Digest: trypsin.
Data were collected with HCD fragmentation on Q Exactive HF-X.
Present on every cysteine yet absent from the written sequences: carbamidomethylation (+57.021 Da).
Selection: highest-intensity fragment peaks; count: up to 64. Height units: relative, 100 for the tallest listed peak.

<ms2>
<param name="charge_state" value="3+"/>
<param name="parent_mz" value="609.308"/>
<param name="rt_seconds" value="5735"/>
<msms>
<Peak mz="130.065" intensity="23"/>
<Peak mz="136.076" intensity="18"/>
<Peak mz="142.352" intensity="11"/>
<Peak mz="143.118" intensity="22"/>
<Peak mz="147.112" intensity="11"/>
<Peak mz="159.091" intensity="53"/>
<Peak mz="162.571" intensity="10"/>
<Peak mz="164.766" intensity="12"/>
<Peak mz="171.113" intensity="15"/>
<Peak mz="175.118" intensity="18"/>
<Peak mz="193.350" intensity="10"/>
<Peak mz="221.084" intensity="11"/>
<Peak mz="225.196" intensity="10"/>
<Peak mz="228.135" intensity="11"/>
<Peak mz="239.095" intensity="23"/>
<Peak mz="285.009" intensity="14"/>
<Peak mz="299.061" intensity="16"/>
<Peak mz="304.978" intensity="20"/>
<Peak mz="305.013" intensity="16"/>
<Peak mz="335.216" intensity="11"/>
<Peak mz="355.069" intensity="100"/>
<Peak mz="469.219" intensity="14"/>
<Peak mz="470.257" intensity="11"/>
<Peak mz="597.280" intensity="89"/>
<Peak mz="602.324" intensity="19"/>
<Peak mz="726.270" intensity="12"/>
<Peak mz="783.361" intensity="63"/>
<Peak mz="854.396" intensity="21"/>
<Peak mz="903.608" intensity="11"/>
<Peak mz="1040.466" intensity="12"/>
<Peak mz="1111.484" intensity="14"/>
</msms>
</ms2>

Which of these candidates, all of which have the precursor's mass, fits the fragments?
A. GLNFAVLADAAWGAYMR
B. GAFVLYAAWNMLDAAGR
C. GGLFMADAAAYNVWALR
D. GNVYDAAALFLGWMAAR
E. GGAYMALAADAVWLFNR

A, that is, GLNFAVLADAAWGAYMR. For the b and y ions, the match counts are 9 for A, 2 for B, 2 for C, 1 for D and 1 for E.

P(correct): 0.99
Explained peaks: imm. Y 136.076 | a_2 143.118 | imm. W 159.091 | b_2 171.113 | y_1 175.118 | internal-LN 228.135 | y_3 469.219 | y_5 597.280 | b_6 602.324 | y_6 783.361 | y_7 854.396 | y_9 1040.466 | y_10 1111.484